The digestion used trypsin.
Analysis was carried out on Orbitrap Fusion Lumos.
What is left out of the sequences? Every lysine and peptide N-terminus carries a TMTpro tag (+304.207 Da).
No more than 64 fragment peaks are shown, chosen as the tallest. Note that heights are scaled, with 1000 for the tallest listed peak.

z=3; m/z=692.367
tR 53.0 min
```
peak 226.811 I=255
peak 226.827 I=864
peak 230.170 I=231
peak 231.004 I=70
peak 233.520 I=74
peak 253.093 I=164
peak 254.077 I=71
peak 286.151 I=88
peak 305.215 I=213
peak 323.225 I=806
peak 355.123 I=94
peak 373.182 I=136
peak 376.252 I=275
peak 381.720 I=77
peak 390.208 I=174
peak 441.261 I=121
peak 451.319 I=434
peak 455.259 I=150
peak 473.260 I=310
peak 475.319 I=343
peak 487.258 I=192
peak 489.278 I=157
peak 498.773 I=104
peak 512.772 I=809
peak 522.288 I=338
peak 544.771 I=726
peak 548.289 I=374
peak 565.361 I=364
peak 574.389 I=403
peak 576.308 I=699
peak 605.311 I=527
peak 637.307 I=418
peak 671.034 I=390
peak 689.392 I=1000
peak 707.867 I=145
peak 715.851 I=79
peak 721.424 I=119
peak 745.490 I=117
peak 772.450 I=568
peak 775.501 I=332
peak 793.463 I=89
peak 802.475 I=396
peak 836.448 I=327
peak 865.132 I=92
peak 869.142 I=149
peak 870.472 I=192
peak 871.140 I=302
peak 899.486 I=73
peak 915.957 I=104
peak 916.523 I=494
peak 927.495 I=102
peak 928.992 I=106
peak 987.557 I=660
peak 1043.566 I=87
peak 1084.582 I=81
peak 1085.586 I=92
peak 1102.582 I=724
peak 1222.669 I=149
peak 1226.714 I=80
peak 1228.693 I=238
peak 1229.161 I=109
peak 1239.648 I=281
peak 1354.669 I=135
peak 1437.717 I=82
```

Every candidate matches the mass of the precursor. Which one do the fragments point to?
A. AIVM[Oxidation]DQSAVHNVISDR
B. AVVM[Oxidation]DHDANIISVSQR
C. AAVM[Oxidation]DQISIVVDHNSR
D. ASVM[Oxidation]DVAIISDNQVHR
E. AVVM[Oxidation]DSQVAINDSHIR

B; AVVM[Oxidation]DHDANIISVSQR. b and y ions that find a matching peak: 1 for A, 18 for B, 1 for C, 1 for D and 8 for E.

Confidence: very high, 99%
Labelled peaks: 253.093 DH internal, 286.151 y2-NH3, 305.215 cleaved tag, 373.182 y3-NH3, 376.252 b1, 390.208 y3, 475.319 b2, 487.258 b6(2+), 489.278 y4, 544.771 b7(2+), 574.389 b3, 576.308 y5, 637.307 b9(2+), 671.034 p-CH4SO(3+), 689.392 y6, 721.424 b4, 772.450 b5-CH4SO, 802.475 y7, 836.448 b5, 899.486 y8-NH3, 916.523 y8, 987.557 y9, 1084.582 y10-H2O, 1085.586 y10-H2O 13C, 1102.582 y10, 1239.648 y11, 1354.669 y12